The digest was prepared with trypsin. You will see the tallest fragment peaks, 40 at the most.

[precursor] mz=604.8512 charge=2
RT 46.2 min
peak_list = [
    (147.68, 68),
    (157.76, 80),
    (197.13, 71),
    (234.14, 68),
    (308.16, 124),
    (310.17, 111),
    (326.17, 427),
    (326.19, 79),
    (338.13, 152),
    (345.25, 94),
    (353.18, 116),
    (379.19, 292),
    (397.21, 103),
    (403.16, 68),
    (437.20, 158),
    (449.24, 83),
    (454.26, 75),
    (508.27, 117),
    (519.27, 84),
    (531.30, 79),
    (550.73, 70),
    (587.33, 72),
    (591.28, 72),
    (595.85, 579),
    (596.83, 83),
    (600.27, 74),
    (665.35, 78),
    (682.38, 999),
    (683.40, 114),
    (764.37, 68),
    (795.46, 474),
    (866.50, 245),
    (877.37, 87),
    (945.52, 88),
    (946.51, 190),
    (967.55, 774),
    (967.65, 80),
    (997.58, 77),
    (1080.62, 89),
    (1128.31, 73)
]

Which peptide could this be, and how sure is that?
{"QITALSSYVVK": "99%"}

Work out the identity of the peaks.
326.17 = b3-NH3; 345.25 = y3; 397.21 = b4-NH3; 437.20 = internal SSYV; 449.24 = internal SYVV; 595.85 = precursor-H2O++; 665.35 = y6-NH3; 682.38 = y6; 795.46 = y7; 866.50 = y8; 945.52 = b9-H2O; 967.55 = y9; 1080.62 = y10

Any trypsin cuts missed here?
No, none.

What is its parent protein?
E3 ubiquitin-protein ligase HERC2 (HERC2, O95714), residues 3038 to 3048.

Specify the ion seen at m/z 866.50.
The m/z 866.50 peak is y8, meaning the last 8 residues (ALSSYVVK), charge 1+.